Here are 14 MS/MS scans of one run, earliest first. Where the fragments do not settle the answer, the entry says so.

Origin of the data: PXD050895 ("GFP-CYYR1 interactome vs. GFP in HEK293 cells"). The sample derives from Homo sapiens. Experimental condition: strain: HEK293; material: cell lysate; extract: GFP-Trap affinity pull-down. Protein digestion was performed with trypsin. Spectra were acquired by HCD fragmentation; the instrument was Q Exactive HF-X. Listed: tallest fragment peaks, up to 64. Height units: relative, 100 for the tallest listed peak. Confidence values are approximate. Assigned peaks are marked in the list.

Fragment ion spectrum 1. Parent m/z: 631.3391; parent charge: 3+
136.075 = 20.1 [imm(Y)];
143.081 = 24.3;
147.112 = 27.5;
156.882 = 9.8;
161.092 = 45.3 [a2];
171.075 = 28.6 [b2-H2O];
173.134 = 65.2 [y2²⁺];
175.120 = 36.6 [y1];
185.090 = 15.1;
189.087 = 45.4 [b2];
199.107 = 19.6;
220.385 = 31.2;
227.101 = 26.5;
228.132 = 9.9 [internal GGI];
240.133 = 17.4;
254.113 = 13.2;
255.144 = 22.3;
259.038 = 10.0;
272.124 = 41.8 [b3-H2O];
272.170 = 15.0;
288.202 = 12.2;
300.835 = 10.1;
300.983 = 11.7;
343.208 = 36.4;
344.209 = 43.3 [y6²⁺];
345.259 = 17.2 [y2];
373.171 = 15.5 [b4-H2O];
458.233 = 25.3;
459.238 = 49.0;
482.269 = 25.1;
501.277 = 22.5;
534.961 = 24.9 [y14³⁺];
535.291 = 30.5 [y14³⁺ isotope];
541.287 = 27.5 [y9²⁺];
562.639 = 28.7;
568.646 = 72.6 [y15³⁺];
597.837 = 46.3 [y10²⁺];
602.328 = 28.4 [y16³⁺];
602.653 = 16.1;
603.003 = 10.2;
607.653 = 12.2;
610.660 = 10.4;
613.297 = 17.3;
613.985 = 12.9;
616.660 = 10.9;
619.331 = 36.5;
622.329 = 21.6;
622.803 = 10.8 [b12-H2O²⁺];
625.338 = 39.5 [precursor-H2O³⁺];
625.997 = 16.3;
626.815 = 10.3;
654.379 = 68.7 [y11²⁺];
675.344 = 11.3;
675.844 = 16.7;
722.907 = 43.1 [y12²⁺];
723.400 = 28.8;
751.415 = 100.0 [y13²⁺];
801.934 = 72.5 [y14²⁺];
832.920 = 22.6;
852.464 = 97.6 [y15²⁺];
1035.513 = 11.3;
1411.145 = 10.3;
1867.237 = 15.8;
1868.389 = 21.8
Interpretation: STTTGHLIYKCGGIDK[+42.0470]R
How sure: 90%
Chemical formula: C82H138N24O25S
Intensity explained: 57%
Order not shown by the fragments: Y9-C11, G12-D15

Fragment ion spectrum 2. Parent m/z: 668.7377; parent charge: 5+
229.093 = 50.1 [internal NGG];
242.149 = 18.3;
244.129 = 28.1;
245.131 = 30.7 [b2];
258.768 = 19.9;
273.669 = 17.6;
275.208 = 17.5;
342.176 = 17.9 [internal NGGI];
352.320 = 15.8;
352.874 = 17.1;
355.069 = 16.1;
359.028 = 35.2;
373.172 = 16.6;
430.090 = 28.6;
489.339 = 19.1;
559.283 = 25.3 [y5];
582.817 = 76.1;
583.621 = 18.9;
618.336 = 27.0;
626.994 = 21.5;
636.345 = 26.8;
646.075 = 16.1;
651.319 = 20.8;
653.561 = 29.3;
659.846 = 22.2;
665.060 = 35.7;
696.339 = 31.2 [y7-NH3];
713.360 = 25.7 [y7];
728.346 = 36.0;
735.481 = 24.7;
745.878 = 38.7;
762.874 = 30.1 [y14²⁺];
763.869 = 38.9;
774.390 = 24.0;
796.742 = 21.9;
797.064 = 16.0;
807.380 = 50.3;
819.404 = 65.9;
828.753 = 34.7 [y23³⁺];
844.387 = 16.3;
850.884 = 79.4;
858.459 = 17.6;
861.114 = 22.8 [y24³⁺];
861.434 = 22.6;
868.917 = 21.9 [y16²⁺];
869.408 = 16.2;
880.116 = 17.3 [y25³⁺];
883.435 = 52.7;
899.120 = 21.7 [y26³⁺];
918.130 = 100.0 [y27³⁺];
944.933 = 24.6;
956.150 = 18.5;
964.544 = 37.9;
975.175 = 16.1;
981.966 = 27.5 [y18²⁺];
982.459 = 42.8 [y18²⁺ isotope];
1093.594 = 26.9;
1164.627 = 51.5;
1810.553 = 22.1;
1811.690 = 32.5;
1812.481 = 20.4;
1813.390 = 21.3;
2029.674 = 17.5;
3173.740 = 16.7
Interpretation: IMNGGIGGGPPPAKKPEPDAREEQPTGPPAESR isolated at M+2
How sure: 75%
Alternative assignments: IMN[+0.9840]GGIGGGPPPAKKPEPDAREEQPTGPPAESR isolated at M+1 (confidence 15%)
A deamidated peptide is hard to tell from a heavier isotope of the unmodified one.

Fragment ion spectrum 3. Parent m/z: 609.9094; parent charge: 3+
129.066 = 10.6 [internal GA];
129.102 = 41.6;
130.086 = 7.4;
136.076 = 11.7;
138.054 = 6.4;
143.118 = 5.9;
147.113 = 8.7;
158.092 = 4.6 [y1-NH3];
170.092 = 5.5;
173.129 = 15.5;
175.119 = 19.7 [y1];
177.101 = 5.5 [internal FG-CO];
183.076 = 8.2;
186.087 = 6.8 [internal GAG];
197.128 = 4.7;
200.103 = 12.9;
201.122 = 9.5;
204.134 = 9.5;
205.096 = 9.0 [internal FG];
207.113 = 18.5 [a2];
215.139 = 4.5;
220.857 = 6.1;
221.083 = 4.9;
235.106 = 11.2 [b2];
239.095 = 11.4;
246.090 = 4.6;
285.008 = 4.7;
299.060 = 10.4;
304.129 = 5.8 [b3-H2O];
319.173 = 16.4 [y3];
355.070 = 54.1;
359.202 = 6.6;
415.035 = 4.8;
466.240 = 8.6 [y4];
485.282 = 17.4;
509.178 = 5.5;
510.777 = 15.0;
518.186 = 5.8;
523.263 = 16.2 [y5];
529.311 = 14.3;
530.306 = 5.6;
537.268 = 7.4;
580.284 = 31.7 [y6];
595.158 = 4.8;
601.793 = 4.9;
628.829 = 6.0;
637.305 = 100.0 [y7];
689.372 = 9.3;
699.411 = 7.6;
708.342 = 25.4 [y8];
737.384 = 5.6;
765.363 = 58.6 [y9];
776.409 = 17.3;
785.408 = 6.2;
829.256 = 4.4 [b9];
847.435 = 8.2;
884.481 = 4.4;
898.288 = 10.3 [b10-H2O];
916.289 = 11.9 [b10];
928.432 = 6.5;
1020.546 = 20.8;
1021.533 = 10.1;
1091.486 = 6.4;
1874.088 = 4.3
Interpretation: FSSC[+119.0041]GGGGGSFGAGGGFGSR
How sure: 80%

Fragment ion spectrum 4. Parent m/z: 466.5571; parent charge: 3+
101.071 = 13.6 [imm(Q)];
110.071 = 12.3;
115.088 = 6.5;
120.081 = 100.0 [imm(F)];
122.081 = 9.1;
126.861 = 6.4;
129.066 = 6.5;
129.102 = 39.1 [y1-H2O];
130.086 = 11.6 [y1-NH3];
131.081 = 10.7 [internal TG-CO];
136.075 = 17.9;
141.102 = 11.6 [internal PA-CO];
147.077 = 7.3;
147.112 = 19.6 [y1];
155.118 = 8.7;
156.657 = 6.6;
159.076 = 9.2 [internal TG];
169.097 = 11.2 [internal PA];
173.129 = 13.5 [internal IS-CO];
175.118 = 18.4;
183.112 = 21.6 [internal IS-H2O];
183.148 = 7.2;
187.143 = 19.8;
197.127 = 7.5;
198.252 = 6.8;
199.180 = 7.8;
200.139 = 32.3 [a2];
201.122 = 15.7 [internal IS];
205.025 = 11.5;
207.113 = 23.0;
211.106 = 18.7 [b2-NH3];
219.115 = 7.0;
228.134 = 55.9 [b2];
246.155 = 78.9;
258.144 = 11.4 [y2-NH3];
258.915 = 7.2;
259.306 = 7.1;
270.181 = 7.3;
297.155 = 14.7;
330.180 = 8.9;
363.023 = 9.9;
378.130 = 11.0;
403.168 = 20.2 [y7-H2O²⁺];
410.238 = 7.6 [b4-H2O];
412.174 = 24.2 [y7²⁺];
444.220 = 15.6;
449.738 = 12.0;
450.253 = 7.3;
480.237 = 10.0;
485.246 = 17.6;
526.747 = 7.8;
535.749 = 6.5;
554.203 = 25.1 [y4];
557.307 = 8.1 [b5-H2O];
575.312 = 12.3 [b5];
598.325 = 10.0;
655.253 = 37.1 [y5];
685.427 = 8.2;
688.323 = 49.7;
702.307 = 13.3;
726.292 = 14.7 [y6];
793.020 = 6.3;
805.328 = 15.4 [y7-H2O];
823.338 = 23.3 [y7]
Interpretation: LNISFPATGC[+119.0041]QK
How sure: 90%
Chemical formula: C59H96N16O19S2
Intensity explained: 54%
Order not shown by the fragments: L1-N2, I3-F5, G9-Q11

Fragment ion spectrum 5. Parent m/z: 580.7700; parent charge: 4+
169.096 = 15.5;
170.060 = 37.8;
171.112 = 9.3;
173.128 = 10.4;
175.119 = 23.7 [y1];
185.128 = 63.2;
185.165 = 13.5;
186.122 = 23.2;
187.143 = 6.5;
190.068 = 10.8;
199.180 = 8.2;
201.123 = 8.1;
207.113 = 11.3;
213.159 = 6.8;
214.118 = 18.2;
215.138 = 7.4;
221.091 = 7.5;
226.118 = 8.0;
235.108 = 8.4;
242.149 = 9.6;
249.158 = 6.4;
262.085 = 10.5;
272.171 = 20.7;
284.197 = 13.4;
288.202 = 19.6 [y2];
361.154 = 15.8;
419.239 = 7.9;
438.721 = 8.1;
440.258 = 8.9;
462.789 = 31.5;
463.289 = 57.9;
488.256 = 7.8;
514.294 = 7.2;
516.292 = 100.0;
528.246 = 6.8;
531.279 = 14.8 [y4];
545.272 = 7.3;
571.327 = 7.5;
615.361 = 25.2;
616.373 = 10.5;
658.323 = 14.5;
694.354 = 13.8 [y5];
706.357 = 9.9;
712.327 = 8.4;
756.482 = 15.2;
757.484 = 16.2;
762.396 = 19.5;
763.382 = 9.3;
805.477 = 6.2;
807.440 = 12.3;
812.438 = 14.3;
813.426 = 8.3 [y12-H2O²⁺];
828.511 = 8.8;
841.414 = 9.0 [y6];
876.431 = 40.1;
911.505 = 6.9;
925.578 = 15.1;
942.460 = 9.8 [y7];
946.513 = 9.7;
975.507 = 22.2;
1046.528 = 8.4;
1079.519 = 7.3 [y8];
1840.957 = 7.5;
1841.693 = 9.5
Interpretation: WDDMEKIWHHTFYNELR
How sure: 90%
Chemical formula: C107H146N28O29S
Intensity explained: 11%
Order not shown by the fragments: W1-H9, N14-E15

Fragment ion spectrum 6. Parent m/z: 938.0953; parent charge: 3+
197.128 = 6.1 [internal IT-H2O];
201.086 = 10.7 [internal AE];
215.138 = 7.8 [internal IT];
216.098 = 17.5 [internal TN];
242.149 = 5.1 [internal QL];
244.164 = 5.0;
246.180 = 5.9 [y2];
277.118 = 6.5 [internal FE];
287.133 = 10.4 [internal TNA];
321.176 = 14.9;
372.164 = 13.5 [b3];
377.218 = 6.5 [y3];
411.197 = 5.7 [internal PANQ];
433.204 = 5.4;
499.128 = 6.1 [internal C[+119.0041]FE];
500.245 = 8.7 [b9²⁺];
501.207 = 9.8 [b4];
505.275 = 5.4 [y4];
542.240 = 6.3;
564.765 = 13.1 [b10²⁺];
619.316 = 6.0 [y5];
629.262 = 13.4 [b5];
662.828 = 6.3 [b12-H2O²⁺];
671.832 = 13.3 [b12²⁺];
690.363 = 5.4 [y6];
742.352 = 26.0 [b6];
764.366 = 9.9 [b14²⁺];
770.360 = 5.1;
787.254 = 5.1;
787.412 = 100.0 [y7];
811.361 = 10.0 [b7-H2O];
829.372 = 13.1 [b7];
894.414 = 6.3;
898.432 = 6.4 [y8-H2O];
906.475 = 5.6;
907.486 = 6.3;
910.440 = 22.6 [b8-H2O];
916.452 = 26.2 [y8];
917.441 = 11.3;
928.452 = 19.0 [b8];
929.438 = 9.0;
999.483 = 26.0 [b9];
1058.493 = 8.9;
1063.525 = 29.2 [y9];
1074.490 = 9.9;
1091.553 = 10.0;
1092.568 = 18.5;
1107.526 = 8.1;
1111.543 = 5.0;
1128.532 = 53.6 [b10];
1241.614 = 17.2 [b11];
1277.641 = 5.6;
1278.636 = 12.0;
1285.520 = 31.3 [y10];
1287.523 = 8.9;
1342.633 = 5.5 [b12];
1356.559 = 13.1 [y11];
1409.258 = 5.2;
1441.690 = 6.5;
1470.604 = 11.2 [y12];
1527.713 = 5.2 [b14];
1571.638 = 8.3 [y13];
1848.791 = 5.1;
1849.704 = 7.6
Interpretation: AYHEQLSVAEITNAC[+119.0041]FEPANQMVK
How sure: 90%
Chemical formula: C120H186N32O40S3
Intensity explained: 76%
Order not shown by the fragments: A1-H3, V23-K24

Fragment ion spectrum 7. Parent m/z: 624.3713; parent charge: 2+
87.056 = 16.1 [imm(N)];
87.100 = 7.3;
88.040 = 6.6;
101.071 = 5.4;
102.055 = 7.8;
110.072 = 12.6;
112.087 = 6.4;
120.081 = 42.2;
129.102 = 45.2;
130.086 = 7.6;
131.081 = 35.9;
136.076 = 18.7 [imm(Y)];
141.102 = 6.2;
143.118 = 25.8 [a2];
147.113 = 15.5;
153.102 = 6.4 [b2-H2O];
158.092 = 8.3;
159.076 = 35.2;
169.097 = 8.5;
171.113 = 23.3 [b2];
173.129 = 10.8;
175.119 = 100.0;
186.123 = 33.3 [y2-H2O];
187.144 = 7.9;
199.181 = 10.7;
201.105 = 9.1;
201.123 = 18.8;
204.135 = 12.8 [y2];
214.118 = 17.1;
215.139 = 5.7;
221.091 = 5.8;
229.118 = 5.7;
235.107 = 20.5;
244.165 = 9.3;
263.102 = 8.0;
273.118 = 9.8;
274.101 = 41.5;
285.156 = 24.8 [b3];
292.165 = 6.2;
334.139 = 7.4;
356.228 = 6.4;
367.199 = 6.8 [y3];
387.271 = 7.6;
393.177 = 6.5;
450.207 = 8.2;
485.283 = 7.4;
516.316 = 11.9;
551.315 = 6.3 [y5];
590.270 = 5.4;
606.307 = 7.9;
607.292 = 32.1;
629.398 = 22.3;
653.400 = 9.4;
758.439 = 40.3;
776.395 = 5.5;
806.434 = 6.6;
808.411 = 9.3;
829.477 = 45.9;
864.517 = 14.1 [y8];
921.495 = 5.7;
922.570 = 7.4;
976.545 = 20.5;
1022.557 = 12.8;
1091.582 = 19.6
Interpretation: VANVSLLALYKG
How sure: 85%
Chemical formula: C58H98N14O16
Intensity explained: 18%
Order not shown by the fragments: V1-A2, S5-L7, A8-L9, K11-G12

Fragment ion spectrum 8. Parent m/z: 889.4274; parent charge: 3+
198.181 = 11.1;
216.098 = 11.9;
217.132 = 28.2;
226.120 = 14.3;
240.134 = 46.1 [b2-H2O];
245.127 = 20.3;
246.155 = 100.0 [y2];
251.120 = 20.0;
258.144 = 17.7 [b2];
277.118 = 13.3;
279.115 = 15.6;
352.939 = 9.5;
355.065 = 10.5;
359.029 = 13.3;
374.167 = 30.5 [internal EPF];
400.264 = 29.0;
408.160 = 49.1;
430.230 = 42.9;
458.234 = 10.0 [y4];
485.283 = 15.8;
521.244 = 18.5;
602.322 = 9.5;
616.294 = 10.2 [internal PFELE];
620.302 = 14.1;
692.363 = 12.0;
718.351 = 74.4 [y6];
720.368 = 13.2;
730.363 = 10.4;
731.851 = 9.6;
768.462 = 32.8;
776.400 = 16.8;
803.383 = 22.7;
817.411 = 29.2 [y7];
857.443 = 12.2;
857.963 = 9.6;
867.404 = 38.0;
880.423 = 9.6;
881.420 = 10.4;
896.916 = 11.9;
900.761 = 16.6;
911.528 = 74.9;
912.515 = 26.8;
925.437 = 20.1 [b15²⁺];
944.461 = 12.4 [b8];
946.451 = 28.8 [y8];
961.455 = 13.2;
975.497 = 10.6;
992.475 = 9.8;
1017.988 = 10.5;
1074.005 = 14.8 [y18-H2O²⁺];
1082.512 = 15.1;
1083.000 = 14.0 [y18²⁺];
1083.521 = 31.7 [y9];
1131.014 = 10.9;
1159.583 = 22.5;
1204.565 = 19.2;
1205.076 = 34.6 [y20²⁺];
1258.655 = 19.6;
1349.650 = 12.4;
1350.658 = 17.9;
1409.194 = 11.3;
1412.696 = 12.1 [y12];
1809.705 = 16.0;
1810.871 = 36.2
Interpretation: KEPFELEAFYTN[+0.9840]LHEVPYPDAR
How sure: 65%
Alternative assignments: KEPFELEAFYTNLHEVPYPDAR isolated at M+1 (confidence 5%)
A deamidated peptide is hard to tell from a heavier isotope of the unmodified one.

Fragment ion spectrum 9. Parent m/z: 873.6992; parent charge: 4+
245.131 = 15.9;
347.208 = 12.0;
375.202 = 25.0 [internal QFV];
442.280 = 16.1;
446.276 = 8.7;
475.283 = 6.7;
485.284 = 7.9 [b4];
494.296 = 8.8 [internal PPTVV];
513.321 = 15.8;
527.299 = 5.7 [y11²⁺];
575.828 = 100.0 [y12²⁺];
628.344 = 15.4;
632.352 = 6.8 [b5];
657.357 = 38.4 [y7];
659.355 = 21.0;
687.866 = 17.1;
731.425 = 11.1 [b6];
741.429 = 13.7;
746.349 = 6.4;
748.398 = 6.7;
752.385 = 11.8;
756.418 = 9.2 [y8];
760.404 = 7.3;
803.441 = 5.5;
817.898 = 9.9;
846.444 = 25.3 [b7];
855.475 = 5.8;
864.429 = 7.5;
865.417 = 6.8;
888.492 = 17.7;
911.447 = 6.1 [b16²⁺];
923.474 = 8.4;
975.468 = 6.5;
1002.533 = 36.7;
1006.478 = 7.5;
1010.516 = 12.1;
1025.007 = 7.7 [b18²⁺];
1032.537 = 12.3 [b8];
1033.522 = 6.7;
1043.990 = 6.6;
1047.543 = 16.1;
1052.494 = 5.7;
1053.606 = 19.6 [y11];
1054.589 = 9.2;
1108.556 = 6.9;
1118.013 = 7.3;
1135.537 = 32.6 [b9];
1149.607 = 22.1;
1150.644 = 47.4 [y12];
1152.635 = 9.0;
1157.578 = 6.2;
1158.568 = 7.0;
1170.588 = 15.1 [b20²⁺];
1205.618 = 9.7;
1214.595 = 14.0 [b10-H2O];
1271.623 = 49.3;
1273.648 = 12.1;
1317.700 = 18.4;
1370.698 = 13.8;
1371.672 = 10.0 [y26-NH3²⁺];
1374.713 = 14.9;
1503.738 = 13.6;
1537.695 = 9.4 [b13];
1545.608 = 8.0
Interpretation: RSIQFVDWCPTGFKVGINYQPPTVVPGGDLAK isolated at M+2
How sure: 55%
Alternative assignments: RSIQFVDWCPTGFKVGIN[+0.9840]YQPPTVVPGGDLAK isolated at M+1 (confidence 20%); RSIQFVDWCPTGFKVGINYQ[+0.9840]PPTVVPGGDLAK isolated at M+1 (confidence 15%)
A deamidated peptide is hard to tell from a heavier isotope of the unmodified one.

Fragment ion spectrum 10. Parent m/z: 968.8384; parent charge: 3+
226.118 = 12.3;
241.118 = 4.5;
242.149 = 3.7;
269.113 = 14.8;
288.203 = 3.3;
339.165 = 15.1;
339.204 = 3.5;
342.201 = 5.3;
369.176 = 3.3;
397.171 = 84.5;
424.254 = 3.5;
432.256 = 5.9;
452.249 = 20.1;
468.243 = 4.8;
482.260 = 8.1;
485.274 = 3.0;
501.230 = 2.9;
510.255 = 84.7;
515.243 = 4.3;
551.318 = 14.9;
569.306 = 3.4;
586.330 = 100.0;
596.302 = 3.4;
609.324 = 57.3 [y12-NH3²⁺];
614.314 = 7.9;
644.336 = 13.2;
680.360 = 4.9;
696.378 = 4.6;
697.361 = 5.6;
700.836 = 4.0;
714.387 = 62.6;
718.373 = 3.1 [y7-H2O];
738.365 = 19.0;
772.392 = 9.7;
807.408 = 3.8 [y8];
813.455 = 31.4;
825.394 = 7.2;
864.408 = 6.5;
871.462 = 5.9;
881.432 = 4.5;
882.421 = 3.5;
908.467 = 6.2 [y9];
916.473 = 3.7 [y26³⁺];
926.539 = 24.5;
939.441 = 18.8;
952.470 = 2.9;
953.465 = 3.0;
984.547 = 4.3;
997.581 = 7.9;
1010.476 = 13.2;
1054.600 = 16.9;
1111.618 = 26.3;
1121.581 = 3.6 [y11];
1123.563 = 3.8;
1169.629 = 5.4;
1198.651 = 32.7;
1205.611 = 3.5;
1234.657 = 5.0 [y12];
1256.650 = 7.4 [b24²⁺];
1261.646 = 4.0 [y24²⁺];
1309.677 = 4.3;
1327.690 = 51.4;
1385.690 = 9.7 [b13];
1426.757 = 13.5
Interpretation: GVPQIEVTFDIDANGILNVTATDKSTGK isolated at M+1
How sure: 70%

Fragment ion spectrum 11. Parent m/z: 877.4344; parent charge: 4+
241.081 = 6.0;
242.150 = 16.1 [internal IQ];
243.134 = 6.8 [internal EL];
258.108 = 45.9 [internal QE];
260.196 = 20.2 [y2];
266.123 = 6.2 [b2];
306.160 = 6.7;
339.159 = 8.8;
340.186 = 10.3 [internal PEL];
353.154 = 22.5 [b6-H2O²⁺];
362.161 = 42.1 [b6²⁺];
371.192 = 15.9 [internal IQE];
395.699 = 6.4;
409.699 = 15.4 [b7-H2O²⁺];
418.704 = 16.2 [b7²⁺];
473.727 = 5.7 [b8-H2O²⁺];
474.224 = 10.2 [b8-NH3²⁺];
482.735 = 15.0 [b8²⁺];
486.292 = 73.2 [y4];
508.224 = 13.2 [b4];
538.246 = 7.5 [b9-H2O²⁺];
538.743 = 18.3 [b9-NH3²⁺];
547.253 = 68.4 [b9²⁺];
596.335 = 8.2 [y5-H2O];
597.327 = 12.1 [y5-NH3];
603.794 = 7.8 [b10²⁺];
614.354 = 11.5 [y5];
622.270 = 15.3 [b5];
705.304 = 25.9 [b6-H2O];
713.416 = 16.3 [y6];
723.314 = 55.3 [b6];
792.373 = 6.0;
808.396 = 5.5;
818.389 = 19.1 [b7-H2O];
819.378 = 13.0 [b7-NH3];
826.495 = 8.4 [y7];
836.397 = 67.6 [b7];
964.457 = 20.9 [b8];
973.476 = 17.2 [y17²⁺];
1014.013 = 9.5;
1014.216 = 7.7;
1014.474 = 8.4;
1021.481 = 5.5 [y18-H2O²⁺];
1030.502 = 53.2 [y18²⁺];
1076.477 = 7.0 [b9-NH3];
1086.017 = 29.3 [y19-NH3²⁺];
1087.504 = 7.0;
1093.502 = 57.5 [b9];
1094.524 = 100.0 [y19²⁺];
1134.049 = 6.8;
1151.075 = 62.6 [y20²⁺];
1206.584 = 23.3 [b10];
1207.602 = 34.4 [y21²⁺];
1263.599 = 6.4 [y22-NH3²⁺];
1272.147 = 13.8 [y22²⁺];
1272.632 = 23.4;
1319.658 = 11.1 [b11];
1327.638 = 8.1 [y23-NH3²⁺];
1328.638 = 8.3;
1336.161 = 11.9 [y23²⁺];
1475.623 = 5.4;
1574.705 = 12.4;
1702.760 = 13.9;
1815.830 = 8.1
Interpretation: HQNQNTIQELLQNCSDCLM[+15.9949]RAE[-18.0106]LIVQPELK
How sure: 30%
Alternative assignments: HQNQNTIQELLQNCS[-18.0106]DCLM[+15.9949]RAELIVQPELK (confidence 30%); HQNQNTIQELLQNCSD[-18.0106]CLM[+15.9949]RAELIVQPELK (confidence 25%)
The site of the modification is ambiguous.

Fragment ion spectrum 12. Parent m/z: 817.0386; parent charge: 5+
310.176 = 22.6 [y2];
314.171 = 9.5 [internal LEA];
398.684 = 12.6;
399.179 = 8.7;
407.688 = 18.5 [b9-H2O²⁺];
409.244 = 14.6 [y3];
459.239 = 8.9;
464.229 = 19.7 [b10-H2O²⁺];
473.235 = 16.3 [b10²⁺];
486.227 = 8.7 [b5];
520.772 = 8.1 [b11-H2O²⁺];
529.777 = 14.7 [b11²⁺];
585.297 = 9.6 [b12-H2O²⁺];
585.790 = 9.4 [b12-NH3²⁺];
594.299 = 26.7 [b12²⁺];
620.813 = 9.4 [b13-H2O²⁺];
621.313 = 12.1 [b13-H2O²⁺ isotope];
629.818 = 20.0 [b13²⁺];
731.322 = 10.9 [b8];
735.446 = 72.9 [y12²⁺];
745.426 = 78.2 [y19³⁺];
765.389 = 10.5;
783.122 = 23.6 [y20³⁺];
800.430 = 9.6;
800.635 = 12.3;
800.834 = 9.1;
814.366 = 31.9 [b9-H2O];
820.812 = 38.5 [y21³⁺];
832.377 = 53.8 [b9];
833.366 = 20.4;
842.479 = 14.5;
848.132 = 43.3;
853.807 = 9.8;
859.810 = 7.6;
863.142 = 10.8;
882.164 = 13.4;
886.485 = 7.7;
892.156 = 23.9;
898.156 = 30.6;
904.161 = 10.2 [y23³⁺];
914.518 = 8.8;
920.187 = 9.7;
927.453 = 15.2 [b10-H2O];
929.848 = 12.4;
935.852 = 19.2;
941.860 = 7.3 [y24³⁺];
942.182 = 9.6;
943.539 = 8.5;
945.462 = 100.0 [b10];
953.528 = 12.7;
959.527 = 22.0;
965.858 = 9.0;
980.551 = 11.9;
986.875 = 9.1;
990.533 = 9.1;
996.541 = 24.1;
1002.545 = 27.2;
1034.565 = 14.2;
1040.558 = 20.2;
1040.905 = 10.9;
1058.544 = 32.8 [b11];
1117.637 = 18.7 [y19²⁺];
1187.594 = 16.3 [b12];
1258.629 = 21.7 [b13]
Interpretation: KDGNASGTTLLEALDC[+31.9898]ILPPTRPTDKPLRLPLQDVYK
How sure: 35%

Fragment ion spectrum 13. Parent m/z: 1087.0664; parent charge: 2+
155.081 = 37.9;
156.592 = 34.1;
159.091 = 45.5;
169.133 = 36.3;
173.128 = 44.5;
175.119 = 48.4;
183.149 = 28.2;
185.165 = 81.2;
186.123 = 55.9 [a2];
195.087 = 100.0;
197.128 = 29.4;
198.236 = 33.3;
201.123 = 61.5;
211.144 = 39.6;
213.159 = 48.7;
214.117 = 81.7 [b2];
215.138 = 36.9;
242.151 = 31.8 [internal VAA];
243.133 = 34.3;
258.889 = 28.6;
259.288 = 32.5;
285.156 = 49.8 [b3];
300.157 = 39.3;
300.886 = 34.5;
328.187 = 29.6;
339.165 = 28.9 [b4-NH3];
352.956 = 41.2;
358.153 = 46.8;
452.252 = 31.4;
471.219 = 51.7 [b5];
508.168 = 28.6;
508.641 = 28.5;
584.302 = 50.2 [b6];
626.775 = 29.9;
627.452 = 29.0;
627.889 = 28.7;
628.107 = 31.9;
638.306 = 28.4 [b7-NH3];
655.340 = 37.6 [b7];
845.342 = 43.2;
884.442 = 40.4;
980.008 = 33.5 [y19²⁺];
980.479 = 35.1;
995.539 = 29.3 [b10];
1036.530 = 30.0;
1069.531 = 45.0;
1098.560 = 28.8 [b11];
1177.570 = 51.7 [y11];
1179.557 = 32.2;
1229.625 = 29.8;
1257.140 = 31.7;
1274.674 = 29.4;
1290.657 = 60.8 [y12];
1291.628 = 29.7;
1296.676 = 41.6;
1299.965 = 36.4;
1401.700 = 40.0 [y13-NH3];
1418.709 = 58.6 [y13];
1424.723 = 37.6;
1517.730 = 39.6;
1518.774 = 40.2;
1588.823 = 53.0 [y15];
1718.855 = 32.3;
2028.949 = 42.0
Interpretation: NVAADIAVQLCESVANKLEGK isolated at M+1
How sure: 90%
Chemical formula: C92H158N26O32S
Intensity explained: 30%
Order not shown by the fragments: N1-V2, A4-D5, E12-K21

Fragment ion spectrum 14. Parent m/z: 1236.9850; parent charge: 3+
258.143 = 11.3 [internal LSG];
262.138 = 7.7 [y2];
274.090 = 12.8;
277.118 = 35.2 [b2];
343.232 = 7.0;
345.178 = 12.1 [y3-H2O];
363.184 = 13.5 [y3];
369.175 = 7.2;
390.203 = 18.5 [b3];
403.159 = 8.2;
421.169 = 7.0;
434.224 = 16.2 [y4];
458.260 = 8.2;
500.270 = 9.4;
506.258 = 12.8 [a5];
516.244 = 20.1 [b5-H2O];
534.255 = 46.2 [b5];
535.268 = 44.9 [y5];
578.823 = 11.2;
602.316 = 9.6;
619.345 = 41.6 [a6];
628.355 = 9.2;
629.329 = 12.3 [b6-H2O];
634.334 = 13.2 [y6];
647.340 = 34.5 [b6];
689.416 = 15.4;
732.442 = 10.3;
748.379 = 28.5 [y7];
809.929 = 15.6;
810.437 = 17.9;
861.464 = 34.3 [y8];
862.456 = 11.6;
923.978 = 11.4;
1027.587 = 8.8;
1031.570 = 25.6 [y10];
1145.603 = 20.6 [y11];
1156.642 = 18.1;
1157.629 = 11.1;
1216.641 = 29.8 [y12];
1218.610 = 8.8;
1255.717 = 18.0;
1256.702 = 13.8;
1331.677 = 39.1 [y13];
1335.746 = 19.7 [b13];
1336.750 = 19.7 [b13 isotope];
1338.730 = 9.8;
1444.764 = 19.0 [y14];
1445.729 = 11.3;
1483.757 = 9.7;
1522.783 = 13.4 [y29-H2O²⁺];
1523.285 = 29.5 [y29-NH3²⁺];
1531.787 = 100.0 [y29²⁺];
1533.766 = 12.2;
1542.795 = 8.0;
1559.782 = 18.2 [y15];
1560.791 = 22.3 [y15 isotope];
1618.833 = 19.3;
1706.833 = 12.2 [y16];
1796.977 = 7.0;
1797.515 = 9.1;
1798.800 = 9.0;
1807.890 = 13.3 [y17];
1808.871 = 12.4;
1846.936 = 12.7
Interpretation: FELSGIPPAPR[+14.0157]GVPQIEVTFDIDANGILNVTATDK
How sure: 80%